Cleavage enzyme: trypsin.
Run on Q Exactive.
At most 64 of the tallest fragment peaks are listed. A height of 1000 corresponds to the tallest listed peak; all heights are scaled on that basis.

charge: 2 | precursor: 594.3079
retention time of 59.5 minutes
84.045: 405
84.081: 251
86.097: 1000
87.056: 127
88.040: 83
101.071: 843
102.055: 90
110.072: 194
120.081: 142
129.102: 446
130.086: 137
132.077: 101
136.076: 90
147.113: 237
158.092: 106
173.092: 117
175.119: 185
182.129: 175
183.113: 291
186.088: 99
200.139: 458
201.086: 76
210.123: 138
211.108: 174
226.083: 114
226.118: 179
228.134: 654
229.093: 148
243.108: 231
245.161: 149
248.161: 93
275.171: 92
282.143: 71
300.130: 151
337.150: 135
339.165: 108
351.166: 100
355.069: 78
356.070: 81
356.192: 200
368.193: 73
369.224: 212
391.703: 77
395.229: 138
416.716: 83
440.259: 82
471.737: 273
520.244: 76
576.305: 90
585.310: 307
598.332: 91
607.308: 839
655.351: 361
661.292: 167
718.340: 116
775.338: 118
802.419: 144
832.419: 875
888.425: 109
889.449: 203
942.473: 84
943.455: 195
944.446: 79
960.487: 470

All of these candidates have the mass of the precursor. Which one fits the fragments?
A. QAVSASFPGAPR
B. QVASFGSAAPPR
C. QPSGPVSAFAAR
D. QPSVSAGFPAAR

B
Matching the b and y ions to the spectrum gives 3 for A, 9 for B, 3 for C and 3 for D.

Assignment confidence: 0.90
Fragment annotation:
175.12 y_1 +R
369.22 y_3 +PP
440.26 y_4 +A
598.33 y_6 +SA
655.35 y_7 +G
802.42 y_8 +F
889.45 y_9 +S
960.49 y_10 +A
228.13 b_2 +QV
158.09 y_1-NH3
942.47 y_10-H2O
943.46 y_10-NH3
471.74 y_10-H2O++
210.12 b_2-H2O
211.11 b_2-NH3
282.14 b_3-NH3
368.19 b_4-H2O
101.07 a_1
200.14 a_2
585.31 parent-H2O++
84.05 immonium Q-NH3
120.08 immonium F
Probable second peptide in the scan: LNQPQPDFTK (2+), giving y_1 147.11, y_2 248.16, b_3 356.19, y_3 395.23, y_5 607.31, y_7 832.42